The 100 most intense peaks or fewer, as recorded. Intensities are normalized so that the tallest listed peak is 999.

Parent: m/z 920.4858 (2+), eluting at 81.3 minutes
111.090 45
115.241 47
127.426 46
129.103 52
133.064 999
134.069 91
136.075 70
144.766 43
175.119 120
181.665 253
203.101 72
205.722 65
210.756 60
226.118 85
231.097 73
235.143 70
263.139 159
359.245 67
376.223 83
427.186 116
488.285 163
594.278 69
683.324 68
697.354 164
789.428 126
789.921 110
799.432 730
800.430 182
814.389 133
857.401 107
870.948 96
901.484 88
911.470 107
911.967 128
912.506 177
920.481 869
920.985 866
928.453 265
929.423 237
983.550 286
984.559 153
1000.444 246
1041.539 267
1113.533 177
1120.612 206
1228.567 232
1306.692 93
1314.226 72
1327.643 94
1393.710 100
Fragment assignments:
- precursor++, 920.48
- precursor++ isotope, 920.99
- y7, 799.43
- y9, 983.55
- b10, 1041.54
- b9, 928.45
- y10, 1120.61
- y7 isotope, 800.43
- y8, 912.51
- y13++, 697.35
- y4, 488.29
- b2, 263.14
- y9 isotope, 984.56
- precursor-H2O++ isotope, 911.97
- y15++, 789.43
- y1, 175.12
- precursor-H2O++, 911.47
- b8, 857.40
- y13, 1393.71
- y16++, 870.95
- y12, 1306.69
- b3, 376.22
- immonium Y, 136.08
- a2, 235.14
- y3, 359.25
Proposed sequence: VYLASADHAIPVDEIAR (99%)
Modified residues: none; Molecular formula: C82H130N22O26; Explained intensity: 61%; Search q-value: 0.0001; Measured neutral mass: 1838.957 Da; Order not shown by the fragments: A6-D7, P11-D13, I15-A16
Likely interfering peptide: TEAPDVDLADGNFYASR (2+, m/z 920.92): b2 231.10, y7 814.39, y9 1000.44, y10 1113.53, y11 1228.57

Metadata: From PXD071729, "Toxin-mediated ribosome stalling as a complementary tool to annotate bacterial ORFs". The sample comes from Mycobacterium tuberculosis H37Rv. Digestion was done with trypsin. These spectra were measured on Orbitrap Eclipse.